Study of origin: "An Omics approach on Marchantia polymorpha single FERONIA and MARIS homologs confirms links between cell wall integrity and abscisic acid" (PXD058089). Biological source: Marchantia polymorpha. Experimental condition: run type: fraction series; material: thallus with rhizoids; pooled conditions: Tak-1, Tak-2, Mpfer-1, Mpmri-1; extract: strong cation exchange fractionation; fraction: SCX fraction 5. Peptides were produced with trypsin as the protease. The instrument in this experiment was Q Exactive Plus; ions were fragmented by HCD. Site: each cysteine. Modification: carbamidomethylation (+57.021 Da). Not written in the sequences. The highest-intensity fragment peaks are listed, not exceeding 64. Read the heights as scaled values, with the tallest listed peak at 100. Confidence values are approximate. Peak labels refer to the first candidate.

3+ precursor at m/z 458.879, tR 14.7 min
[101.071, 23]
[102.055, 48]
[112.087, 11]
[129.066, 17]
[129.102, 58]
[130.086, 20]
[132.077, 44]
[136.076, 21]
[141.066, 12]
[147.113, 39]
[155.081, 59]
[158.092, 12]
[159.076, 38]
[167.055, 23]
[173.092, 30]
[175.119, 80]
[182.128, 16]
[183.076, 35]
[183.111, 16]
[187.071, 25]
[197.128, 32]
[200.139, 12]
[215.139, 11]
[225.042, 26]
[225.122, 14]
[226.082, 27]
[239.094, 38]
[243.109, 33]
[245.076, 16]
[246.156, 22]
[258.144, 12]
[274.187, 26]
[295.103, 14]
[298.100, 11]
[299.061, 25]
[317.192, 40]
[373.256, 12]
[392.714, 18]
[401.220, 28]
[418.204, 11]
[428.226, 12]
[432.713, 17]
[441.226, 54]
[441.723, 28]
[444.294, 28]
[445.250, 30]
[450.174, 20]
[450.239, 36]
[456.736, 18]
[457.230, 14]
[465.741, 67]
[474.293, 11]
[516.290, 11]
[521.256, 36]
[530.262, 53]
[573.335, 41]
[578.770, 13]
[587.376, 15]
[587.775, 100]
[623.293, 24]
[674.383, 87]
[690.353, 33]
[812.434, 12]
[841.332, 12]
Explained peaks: y1 = 175.119, y2 = 246.156, y3 = 317.192, y4 = 445.250, y5 = 516.290, y7++ = 401.220, y8++ = 465.741, y9++ = 530.262, y10++ = 587.775, y11++ = 623.293, y1-NH3 = 158.092, y4-NH3 = 428.226, y8-H2O++ = 456.736, y8-NH3++ = 457.230, y9-H2O++ = 521.256, y10-H2O++ = 578.770, b2-H2O = 183.076, b3-H2O = 298.100, b7-H2O = 841.332, a1 = 102.055, a2 = 173.092, immonium Q = 101.071, immonium R-NH3 = 112.087
Proposed peptide: EADEEREAQAAR
Est. probability: 0.99
Alternatives: none
Theoretical neutral mass: 1373.6171 Da
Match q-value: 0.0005